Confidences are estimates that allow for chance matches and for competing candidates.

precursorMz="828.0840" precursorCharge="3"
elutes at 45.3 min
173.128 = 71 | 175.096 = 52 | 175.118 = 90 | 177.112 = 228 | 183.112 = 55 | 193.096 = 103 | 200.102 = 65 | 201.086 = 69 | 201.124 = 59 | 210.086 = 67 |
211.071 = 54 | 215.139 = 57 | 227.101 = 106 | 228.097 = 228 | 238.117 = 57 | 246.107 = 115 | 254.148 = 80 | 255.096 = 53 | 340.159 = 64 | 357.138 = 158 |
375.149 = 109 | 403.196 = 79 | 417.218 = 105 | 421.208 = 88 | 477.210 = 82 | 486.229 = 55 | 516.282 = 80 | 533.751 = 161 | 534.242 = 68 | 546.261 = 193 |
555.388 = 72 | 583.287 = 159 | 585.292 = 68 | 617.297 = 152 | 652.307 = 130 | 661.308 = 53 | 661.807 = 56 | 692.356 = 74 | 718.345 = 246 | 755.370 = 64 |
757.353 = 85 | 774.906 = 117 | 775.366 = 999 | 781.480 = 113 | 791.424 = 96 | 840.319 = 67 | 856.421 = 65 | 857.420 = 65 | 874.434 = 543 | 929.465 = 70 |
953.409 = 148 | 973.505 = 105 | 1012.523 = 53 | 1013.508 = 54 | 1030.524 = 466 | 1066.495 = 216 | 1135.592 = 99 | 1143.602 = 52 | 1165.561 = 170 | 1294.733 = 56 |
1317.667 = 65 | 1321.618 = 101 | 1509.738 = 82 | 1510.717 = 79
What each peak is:
m/z 775.366: y7
m/z 874.434: y8
m/z 1030.524: y10
m/z 718.345: y6
m/z 228.097: b2-H2O
m/z 1066.495: b9
m/z 546.261: y4
m/z 1165.561: b10
m/z 533.751: b9++
m/z 583.287: b10++
m/z 357.138: b3-H2O
m/z 617.297: y5
m/z 953.409: b8
m/z 246.107: b2
m/z 375.149: b3
m/z 227.101: internal-EP
m/z 973.505: y9
m/z 417.218: y3
m/z 1321.618: b12-H2O
m/z 175.118: y1
m/z 757.353: y7-H2O
m/z 477.210: b8++
m/z 1509.738: b14
m/z 692.356: internal-PC[Carbamidomethyl]AHLL
m/z 173.128: internal-SI-CO
m/z 201.086: internal-AE
m/z 840.319: b7
m/z 857.420: y8-H2O isotope
m/z 1317.667: y13
m/z 856.421: y8-H2O
m/z 755.370: b14++
m/z 201.124: internal-SI
m/z 661.807: b12-H2O++ isotope
m/z 183.112: internal-SI-H2O
m/z 661.308: b12-H2O++
m/z 1143.602: y11
Ranking:
#1 [Carbamidomethyl]-STEPC[Carbamidomethyl]AHLLVSSIGVVGTAEQNR (prob. 70%)
#2 something else (prob. 30%)
Precursor neutral mass: 2481.230 Da

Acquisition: Conditions of this sample: material: liver. Protease for the digest: trypsin. Method used for fragmentation: HCD.